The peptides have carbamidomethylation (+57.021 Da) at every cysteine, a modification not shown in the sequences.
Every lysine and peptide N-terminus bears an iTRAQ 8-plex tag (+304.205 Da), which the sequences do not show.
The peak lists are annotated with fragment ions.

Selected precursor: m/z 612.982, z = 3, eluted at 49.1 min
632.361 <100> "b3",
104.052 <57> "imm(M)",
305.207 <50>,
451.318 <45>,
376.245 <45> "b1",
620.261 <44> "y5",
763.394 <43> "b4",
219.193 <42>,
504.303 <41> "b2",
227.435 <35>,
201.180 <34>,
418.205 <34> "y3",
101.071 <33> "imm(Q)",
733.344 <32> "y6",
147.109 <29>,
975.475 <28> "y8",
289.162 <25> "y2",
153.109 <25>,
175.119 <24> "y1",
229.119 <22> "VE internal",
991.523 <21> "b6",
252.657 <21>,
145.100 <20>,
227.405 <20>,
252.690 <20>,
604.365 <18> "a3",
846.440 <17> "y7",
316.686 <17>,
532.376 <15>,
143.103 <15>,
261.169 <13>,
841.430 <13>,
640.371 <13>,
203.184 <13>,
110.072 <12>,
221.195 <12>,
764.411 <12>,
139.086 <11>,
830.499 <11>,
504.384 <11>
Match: AQQMVEILSDENR
Confidence: 99%
Mods: only the fixed ones; Formula: C69[13C]7H129N22[15N]O27S; Share of listed intensity explained: 53%; Bonds covered: 11 of 12; From protein: Angiomotin (AMOT, A0A452FWB9); Location: 198-210; Organism: Capra hircus; Order taken from the database: S9-D10

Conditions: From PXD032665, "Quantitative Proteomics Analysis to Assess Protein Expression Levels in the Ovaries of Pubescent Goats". Sampled organism(s): Capra hircus. Conditions of this sample: strain: Anhui white goat; material: ovary; itraq mix: prepubertal and pubertal ovaries. The proteins underwent trypsin digestion. Spectrometer: Q Exactive HF.